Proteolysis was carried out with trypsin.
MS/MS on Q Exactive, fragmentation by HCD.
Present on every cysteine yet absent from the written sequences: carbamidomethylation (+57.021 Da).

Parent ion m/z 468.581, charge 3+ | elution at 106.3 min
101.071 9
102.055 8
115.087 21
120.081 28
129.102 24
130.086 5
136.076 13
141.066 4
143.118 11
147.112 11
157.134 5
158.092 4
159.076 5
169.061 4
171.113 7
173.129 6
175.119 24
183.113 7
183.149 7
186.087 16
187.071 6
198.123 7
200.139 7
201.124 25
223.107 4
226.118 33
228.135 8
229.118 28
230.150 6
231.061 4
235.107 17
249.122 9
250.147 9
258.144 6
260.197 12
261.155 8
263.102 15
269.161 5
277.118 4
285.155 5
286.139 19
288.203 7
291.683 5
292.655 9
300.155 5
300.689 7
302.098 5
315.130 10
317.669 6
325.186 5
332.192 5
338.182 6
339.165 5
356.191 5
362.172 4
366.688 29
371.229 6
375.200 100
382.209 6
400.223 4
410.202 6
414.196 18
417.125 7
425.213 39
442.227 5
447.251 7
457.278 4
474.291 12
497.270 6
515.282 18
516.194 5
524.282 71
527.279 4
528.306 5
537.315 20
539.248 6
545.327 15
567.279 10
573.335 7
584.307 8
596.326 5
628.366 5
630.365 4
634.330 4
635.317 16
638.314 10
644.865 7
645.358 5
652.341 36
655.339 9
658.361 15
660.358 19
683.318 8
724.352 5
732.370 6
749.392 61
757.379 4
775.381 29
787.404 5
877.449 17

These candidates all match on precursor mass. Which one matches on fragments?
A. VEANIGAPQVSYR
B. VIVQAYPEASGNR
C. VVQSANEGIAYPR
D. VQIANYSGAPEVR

Choose A, VEANIGAPQVSYR. The b and y ions that match come to 14 for A, 1 for B, 1 for C and 2 for D.

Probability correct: 99%
Fragment annotation: 101.071 imm. Q; 102.055 imm. E; 136.076 imm. Y; 143.118 internal-IG-CO; 158.092 y1-NH3; 171.113 internal-IG; 175.119 y1; 186.087 internal-AN; 198.123 internal-PQ-CO; 200.139 internal-NI-CO; 201.124 a2; 226.118 internal-PQ; 228.135 internal-NI; 229.118 b2; 285.155 internal-NIG; 300.155 b3; 315.130 internal-EAN; 317.669 y5-H2O++; 325.186 internal-PQV; 338.182 y2; 356.191 internal-ANIG; 366.688 y6-NH3++; 375.200 y6++; 414.196 b4; 425.213 y3; 524.282 y4; 527.279 b5; 567.279 b6-NH3; 584.307 b6; 634.330 y5-H2O; 635.317 y5-NH3; 638.314 b7-NH3; 652.341 y5; 655.339 b7; 732.370 y6-NH3; 749.392 y6; 877.449 y8
Likely interfering peptide: TKVEGIDDADVLK (3+, m/z 468.25): 147.112 y1; 230.150 b2; 260.197 y2; 474.291 y4; 515.282 b5; 545.327 y5; 628.366 b6; 660.358 y6; 775.381 y7